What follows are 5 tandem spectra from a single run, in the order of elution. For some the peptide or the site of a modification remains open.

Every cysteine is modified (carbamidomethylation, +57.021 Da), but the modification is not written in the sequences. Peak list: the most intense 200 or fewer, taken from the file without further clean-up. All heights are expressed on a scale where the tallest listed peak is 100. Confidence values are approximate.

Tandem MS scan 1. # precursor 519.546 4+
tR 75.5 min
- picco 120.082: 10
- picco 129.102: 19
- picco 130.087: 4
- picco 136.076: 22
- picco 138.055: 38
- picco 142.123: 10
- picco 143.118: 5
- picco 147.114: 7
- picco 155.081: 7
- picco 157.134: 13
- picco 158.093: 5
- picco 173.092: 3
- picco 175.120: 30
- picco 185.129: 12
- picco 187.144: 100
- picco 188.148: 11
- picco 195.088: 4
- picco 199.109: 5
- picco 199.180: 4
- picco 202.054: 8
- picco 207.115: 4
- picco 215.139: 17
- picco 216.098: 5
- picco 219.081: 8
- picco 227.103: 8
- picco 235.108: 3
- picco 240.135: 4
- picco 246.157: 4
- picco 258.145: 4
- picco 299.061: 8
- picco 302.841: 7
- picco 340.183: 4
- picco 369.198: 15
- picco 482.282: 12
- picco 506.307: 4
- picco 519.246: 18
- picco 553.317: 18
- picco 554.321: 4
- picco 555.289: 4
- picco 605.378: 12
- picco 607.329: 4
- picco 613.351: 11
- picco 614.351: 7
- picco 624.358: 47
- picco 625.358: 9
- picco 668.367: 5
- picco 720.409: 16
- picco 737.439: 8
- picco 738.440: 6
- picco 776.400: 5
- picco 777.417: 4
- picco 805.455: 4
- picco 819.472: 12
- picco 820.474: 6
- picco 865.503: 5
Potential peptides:
* TILAEKPELSQQIAAIGHR [90%]
Modifications: none
Calculated monoisotopic mass: 2074.1535 Da
Bonds covered: 8 of 18
Matched peaks: 175.120 = y1 +R | 369.198 = y3 +GH | 482.282 = y4 +I | 553.317 = y5 +A | 624.358 = y6 +A | 737.439 = y7 +I | 865.503 = y8 +Q | 215.139 = b2 +TI | 158.093 = y1-17 | 607.329 = y6-17 | 720.409 = y7-17 | 187.144 = a2 | 157.134 = LA-28 internal | 185.129 = LA internal | 195.088 = GH internal | 199.109 = PE-28 internal | 216.098 = SQ internal | 227.103 = PE internal | 240.135 = EK-18 internal | 258.145 = EK internal | 188.148 = a2 iso1 | 554.321 = y5 iso1 | 625.358 = y6 iso1 | 738.440 = y7 iso1

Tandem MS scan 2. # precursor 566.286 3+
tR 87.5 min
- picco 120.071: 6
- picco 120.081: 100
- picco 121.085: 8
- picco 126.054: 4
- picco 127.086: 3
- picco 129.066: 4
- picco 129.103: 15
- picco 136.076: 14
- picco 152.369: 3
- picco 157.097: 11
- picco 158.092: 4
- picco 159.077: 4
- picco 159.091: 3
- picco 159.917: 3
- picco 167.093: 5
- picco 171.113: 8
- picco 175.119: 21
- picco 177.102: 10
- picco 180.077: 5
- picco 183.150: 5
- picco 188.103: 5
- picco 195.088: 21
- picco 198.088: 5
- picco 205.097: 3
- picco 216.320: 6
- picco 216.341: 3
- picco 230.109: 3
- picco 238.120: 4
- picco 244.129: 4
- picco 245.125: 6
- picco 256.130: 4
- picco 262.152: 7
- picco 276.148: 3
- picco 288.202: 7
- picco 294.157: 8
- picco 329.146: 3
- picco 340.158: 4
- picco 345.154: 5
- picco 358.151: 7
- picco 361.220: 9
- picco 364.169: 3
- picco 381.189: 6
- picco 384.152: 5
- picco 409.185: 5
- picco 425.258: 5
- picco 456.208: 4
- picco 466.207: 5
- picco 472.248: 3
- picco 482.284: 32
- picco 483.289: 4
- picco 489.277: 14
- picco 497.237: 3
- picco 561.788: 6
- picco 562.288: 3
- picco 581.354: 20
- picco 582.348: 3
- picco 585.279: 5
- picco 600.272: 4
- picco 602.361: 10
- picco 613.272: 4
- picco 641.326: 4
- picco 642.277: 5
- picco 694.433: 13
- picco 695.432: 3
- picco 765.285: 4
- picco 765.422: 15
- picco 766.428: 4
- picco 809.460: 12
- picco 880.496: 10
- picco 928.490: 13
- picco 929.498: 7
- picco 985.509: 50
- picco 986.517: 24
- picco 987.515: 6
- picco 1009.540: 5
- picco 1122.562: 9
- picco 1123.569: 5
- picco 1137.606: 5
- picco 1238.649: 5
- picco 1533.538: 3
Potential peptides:
* VGFN[Deamidated]GVHGYYIQVSR [90%]
Modifications: deamidation on N4
Calculated monoisotopic mass: 1695.8369 Da
Bonds covered: 10 of 14
Matched peaks: 175.119 = y1 +R | 262.152 = y2 +S | 361.220 = y3 +V | 489.277 = y4 +Q | 602.361 = y5 +I | 765.422 = y6 +Y | 928.490 = y7 +Y | 985.509 = y8 +G | 1122.562 = y9 +H | 561.788 = y9^2 | 157.097 = b2 +VG | 158.092 = y1-17 | 245.125 = y2-17 | 472.248 = y4-17 | 129.103 = a2 | 167.093 = HG-28 internal | 177.102 = GF-28 internal | 195.088 = HG internal | 205.097 = GF internal | 294.157 = GVH internal | 358.151 = HGY internal | 384.152 = GYY internal | 409.185 = N[Deamidated]GVH internal | 497.237 = GYYI internal | 120.081 = imm(F) | 136.076 = imm(Y) | 121.085 = imm(F) iso1 | 562.288 = y9^2 iso1 | 766.428 = y6 iso1 | 929.498 = y7 iso1 | 986.517 = y8 iso1 | 987.515 = y8 iso2 | 1123.569 = y9 iso1

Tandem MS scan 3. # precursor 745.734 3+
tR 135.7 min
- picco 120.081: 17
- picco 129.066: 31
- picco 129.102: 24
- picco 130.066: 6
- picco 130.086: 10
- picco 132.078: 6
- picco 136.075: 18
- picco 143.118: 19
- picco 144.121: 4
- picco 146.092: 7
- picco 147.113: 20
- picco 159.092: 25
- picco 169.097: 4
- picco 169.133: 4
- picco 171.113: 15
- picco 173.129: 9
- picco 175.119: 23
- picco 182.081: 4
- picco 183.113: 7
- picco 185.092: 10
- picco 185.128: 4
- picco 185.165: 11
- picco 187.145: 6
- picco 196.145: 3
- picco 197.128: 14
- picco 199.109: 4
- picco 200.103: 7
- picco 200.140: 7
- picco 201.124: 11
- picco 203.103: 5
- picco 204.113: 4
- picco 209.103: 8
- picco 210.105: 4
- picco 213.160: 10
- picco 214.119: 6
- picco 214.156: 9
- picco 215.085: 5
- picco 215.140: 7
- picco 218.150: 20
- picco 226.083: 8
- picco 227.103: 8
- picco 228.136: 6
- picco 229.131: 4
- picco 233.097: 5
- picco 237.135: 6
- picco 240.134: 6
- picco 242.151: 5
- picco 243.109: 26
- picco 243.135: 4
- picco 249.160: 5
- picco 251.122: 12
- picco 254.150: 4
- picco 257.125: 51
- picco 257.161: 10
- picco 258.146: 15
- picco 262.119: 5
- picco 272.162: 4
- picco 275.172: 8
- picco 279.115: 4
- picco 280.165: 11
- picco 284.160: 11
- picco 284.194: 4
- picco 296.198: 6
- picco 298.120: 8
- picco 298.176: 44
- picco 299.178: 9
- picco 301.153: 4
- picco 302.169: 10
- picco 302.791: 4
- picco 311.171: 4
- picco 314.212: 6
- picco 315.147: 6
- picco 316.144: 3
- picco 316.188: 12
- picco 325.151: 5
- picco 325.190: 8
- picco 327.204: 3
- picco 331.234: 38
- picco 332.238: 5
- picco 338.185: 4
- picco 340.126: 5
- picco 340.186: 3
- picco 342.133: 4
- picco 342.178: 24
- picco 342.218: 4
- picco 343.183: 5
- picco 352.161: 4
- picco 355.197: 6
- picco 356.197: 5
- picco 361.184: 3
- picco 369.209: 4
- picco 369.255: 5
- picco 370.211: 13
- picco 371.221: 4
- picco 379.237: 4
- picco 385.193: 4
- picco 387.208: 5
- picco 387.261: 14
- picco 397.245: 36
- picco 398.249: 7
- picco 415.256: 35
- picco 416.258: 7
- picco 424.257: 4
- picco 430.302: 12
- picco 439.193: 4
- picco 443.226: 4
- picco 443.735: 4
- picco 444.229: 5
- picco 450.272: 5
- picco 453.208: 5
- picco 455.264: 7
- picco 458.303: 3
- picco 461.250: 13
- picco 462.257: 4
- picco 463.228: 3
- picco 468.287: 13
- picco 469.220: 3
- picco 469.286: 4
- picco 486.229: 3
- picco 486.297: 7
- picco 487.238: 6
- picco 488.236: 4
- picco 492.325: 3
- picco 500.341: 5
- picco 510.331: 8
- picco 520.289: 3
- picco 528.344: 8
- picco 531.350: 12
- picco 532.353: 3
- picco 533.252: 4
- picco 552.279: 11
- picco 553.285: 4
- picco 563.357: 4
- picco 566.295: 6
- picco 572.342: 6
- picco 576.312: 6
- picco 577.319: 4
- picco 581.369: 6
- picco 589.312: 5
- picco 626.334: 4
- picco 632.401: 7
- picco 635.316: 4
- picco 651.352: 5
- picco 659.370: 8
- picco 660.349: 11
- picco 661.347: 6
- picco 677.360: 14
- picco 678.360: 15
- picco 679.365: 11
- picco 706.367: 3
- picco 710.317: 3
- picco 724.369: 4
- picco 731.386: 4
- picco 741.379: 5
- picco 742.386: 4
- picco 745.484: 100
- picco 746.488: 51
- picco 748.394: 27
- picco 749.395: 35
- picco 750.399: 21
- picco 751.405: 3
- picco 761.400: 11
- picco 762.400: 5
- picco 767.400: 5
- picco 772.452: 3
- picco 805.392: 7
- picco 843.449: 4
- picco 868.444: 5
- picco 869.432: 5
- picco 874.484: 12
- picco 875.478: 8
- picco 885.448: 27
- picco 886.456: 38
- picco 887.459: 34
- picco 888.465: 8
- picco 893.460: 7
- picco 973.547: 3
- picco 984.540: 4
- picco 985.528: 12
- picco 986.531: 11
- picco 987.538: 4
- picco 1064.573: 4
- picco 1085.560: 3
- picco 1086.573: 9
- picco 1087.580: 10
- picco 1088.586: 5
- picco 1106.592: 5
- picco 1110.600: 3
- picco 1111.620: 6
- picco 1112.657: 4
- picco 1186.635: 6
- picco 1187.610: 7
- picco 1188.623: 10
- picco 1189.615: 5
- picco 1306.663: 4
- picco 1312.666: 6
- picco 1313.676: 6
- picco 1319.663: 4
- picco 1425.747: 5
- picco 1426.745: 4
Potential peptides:
* GAQLVNQVLSDHVLTAQWQK [99%]
Modifications: none
Calculated monoisotopic mass: 2234.1808 Da
Bonds covered: 14 of 19
Matched peaks: 147.113 = y1 +K | 275.172 = y2 +Q | 461.250 = y3 +W | 589.312 = y4 +Q | 660.349 = y5 +A | 761.400 = y6 +T | 874.484 = y7 +L | 973.547 = y8 +V | 1110.600 = y9 +H | 1312.666 = y11 +SD | 1425.747 = y12 +L | 129.066 = b2 +GA | 257.125 = b3 +Q | 370.211 = b4 +L | 129.102 = y1-18 | 130.086 = y1-17 | 257.161 = y2-18 | 258.146 = y2-17 | 444.229 = y3-17 | 566.295 = b6-17 | 229.131 = a3 | 159.092 = imm(W) | 462.257 = y3 iso1 | 661.347 = y5 iso1 | 762.400 = y6 iso1 | 1313.676 = y11 iso1 | 1426.745 = y12 iso1

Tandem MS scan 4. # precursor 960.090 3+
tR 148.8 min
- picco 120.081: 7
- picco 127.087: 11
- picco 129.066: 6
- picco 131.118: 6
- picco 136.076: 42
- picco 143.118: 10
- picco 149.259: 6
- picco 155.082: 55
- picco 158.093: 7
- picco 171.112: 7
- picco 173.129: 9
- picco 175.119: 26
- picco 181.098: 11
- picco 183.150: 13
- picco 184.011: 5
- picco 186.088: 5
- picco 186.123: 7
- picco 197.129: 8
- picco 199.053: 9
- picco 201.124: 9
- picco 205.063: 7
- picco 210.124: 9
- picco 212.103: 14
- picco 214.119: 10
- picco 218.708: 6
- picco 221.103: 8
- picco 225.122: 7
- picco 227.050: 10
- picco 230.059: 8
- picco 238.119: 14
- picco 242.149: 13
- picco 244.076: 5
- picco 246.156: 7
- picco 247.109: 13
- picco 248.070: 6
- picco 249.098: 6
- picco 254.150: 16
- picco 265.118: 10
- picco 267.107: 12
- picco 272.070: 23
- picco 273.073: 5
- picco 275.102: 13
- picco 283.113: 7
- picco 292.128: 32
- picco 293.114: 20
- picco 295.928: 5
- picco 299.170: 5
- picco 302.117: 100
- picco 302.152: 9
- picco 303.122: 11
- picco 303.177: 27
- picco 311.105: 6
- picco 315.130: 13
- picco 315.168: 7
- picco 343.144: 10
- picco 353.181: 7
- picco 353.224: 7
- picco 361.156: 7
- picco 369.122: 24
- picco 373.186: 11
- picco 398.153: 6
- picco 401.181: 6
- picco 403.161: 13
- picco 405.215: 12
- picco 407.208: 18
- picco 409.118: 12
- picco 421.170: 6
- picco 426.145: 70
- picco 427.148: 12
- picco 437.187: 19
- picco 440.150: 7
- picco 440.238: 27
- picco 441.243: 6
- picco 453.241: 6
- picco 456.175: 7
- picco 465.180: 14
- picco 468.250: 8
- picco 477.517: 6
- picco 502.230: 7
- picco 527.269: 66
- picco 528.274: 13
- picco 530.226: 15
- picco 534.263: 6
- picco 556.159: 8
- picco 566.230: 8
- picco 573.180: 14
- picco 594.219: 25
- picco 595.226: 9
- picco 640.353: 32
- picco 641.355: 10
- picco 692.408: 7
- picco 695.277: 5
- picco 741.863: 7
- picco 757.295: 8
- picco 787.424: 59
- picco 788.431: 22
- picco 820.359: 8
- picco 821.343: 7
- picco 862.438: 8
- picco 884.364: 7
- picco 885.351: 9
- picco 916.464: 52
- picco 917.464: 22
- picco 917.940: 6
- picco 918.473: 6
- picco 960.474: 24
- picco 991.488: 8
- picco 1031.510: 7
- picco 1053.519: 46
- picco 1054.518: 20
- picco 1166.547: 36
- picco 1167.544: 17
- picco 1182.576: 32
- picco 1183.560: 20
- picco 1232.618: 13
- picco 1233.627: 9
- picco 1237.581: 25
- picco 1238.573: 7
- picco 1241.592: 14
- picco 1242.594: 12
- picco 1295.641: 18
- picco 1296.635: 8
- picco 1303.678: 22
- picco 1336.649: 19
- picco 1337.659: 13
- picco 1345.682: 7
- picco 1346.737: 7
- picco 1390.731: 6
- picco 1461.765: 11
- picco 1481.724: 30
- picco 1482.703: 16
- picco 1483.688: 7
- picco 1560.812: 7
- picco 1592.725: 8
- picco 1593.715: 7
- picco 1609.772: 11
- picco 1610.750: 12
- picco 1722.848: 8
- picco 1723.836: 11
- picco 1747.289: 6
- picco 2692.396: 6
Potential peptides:
* CQ[Ammonia-loss]PGM[Oxidation]YEYQLQGEIEHEFISHGAR [75%]
Matched peaks: 175.119 = y1 +R | 246.156 = y2 +A | 303.177 = y3 +G | 440.238 = y4 +H | 527.269 = y5 +S | 640.353 = y6 +I | 787.424 = y7 +F | 916.464 = y8 +E | 1053.519 = y9 +H | 1182.576 = y10 +E | 1295.641 = y11 +I | 1481.724 = y13 +GE | 1609.772 = y14 +Q | 1722.848 = y15 +L | 272.070 = b2 +CQ[Ammonia-loss] | 369.122 = b3 +P | 426.145 = b4 +G | 573.180 = b5 +M[Oxidation] | 158.093 = y1-17 | 409.118 = b4-17 | 556.159 = b5-17 | 244.076 = a2 | 398.153 = a4 | 299.170 = LQG internal | 302.117 = PGM[Oxidation] internal | 315.130 = QGE internal | 403.161 = EYQ-18 internal | 405.215 = YQL internal | 421.170 = EYQ internal | 440.150 = M[Oxidation]YE internal | 456.175 = YEY internal | 465.180 = PGM[Oxidation]Y internal | 594.219 = PGM[Oxidation]YE internal | 120.081 = imm(F) | 136.076 = imm(Y) | 273.073 = b2 iso1 | 303.122 = PGM[Oxidation] internal iso1 | 427.148 = b4 iso1 | 441.243 = y4 iso1 | 528.274 = y5 iso1 | 595.226 = PGM[Oxidation]YE internal iso1 | 641.355 = y6 iso1 | 788.431 = y7 iso1 | 917.464 = y8 iso1 | 918.473 = y8 iso2 | 1054.518 = y9 iso1 | 1296.635 = y11 iso1

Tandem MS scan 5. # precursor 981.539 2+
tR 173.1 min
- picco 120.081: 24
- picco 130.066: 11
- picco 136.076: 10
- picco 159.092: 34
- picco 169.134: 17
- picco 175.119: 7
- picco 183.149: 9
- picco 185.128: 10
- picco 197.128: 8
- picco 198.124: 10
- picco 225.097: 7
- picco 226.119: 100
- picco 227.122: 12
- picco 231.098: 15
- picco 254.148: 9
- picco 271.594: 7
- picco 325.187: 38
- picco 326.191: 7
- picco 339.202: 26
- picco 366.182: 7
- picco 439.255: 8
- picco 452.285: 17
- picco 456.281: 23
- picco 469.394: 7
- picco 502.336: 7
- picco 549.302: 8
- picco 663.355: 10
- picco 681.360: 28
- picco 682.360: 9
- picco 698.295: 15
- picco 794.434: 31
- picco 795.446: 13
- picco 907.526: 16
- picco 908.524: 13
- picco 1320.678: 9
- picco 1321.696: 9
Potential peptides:
* TELLSHLIGLENWPQVL [90%]
Modifications: none
Calculated monoisotopic mass: 1961.0622 Da
Bonds covered: 5 of 16
Matched peaks: 456.281 = y4 | 231.098 = b2 +TE | 681.360 = b6 | 794.434 = b7 +L | 907.526 = b8 +I | 439.255 = b4-18 | 325.187 = PQV internal | 159.092 = imm(W) | 326.191 = PQV internal iso1 | 682.360 = b6 iso1 | 908.524 = b8 iso1

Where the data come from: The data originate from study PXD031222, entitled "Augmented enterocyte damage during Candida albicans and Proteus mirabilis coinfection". Species in the dataset: Candida albicans and Proteus mirabilis HI4320. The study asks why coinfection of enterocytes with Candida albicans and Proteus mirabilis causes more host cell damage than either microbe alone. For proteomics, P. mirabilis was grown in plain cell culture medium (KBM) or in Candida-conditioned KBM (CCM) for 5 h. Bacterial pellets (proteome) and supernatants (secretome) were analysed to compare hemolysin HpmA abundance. Proteins were subjected to digestion with trypsin. The data come from Q Exactive HF.